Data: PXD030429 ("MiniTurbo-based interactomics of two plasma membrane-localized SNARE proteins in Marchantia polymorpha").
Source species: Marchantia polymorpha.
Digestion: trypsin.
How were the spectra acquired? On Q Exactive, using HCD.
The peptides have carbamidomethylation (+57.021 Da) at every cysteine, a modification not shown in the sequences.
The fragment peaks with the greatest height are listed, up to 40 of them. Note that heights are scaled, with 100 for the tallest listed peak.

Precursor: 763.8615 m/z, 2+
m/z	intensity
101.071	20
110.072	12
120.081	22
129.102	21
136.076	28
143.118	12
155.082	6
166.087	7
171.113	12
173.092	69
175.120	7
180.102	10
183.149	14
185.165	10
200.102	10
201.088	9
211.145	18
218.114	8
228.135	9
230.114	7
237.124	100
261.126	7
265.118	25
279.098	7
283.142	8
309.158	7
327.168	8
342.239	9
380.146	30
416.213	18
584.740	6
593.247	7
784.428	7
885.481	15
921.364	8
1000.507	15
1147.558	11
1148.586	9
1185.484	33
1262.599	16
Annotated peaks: 342.239 y3, 784.428 y7, 885.481 y8, 1000.507 y9, 1262.599 y11, 265.118 b2, 380.146 b3, 1185.484 b10, 593.247 b10^2, 237.124 a2, 183.149 int. PL-CO, 211.145 int. PL, 279.098 int. YD, 120.081 imm(F), 136.076 imm(Y)
Ranked matches:
* TYDFDTGRDNPLI (very strong)
Bonds covered: 6 of 12; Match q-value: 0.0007